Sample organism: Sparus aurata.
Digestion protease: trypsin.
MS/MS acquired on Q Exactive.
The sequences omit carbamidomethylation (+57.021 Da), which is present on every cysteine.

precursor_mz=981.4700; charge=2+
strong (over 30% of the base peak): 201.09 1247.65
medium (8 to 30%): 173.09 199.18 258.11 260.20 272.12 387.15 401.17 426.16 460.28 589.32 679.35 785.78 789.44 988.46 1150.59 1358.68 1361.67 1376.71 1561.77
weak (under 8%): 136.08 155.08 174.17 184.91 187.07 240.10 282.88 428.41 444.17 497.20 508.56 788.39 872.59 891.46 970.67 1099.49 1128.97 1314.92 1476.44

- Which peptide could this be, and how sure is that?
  {"AEAEGEQPVFDSLEAELK": 0.99}

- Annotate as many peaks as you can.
    1247.65 y11
  201.09 b2
  1358.68 y12-NH3
  789.44 y7
  272.12 b3
  258.11 int EQ
  589.32 y5
  173.09 a2
  460.28 y4
  1150.59 y10
  1561.77 y14
  679.35 y12-H2O^2
  387.15 int EAEG
  260.20 y2
  401.17 b4
  444.17 int EGEQ
  240.10 int EQ-H2O
  187.07 int EG

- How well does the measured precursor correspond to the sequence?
  Using the theoretical m/z of 981.4706, one obtains an error of -0.6 ppm.